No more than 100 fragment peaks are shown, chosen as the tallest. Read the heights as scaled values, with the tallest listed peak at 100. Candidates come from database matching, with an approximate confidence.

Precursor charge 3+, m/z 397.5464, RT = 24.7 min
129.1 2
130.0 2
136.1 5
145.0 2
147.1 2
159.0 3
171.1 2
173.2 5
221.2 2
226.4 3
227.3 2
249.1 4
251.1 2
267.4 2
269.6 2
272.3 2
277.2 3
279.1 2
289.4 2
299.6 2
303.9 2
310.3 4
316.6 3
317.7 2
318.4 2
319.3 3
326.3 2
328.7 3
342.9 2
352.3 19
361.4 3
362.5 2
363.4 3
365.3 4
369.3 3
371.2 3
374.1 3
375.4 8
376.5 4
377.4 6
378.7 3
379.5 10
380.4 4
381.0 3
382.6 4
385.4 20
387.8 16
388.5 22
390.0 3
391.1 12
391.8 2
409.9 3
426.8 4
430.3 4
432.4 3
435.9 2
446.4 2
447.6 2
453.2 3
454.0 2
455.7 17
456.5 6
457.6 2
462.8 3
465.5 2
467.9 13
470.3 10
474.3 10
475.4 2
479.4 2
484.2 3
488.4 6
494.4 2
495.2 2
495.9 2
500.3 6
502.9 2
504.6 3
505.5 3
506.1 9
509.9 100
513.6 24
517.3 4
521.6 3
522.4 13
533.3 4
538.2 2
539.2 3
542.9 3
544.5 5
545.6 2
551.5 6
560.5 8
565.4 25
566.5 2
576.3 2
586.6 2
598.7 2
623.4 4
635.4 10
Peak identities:
ion	m/z
y(3)	388.5
y(6)++	352.3
y(8)++	474.3
y(9)++	509.9
y(10)++	560.5
b(2)	173.2
b(5)	488.4
b(5)-H2O	470.3
Peptide: ATAEDVSEKLK
Confidence: very strong
Lower-ranked matches: none in contention
Molecular formula: C50H87N13O20
Theoretical neutral mass: 1189.6190 Da
Precursor mass error: -1.4 ppm
Intensity explained: 31%
Bonds covered: 5 of 10
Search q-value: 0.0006
Order not shown by the fragments: E4-D5, V6-E8, K9-K11

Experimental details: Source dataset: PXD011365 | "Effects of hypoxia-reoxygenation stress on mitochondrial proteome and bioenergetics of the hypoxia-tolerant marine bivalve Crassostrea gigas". Origin (species): Magallana gigas. Sample details: material: gill mitochondria. Peptides were generated by digestion with trypsin. Ions fragmented via CID. Fragment tolerance: 0.5 m/z.